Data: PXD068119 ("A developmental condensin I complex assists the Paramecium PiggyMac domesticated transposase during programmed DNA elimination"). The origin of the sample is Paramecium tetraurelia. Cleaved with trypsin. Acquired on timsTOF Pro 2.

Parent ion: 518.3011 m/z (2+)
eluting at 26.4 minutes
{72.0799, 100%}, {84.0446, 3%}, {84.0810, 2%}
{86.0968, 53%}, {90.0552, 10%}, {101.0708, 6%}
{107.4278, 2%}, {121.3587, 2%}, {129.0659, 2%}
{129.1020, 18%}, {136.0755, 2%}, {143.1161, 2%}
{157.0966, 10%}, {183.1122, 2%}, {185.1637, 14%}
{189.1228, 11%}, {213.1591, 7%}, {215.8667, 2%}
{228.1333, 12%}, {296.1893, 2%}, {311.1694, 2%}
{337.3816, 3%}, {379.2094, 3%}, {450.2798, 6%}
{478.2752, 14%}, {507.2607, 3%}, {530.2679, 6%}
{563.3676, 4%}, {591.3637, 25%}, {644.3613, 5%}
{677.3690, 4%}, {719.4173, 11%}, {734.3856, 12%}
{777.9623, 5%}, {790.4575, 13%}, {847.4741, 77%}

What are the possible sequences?
IVQHLQAGVA - 0.99

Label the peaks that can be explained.
- 72.0799: immonium V
- 84.0446: immonium Q-NH3
- 86.0968: immonium L/I
- 90.0552: y1
- 101.0708: immonium Q
- 129.0659: internal-AG
- 129.1020: internal-GV-CO
- 157.0966: internal-GV
- 185.1637: a2
- 189.1228: y2
- 213.1591: b2
- 228.1333: y3-H2O
- 379.2094: internal-QHL
- 450.2798: a4
- 478.2752: b4
- 563.3676: a5
- 591.3637: b5
- 719.4173: b6
- 790.4575: b7
- 847.4741: b8

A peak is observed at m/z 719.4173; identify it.
m/z 719.4173 represents b6, namely the first 6 residues (IVQHLQ), charge 1+.